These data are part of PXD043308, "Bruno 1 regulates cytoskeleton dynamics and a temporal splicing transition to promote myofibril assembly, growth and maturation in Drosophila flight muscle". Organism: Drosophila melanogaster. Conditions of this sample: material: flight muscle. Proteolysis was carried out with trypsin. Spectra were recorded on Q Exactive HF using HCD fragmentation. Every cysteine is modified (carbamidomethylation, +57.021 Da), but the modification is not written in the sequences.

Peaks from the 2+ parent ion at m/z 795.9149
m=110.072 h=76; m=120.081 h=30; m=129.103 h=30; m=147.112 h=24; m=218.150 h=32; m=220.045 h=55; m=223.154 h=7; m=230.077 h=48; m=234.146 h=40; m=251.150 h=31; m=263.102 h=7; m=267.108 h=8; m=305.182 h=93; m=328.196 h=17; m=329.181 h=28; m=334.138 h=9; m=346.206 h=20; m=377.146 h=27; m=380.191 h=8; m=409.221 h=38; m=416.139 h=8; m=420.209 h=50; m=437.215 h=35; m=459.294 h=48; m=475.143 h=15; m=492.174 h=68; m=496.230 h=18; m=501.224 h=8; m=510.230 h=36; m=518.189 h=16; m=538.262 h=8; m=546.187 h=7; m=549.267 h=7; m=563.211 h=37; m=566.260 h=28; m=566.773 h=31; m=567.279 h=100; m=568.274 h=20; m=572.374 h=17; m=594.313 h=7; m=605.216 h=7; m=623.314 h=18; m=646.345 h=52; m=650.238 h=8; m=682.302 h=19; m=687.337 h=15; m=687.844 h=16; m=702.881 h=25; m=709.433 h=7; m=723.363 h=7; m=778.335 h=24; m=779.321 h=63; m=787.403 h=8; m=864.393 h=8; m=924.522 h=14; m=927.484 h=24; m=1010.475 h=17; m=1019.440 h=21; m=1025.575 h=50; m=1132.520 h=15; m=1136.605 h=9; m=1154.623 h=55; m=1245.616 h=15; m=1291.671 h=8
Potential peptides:
- ADLHETNTHILQAK - 99%
Modifications: none
Chemical formula: C68H111N21O23
Error: -0.6 ppm
Intensity explained: 51%
Bonds covered: 11 of 13
Observed mass: 1589.815 Da
Peak assignments:
147.112  y1
218.150  y2
346.206  y3
459.294  y4
572.374  y5
709.433  y6
924.522  y8
1025.575  y9
1154.623  y10
1291.671  y11
646.345  y11²⁺
702.881  y12²⁺
437.215  b4
566.260  b5
1019.440  b9
510.230  b9²⁺
1132.520  b10
566.773  b10²⁺
1245.616  b11
623.314  b11²⁺
687.337  b12²⁺
129.103  y1-H2O
328.196  y3-H2O
329.181  y3-NH3
1136.605  y10-H2O
864.393  b8-H2O
501.224  b9-H2O²⁺
409.221  a4
538.262  a5
787.403  precursor-NH3²⁺
223.154  internal LH-CO
251.150  internal LH
267.108  internal HE
380.191  internal LHE
110.072  imm. H
687.844  b12²⁺ 13C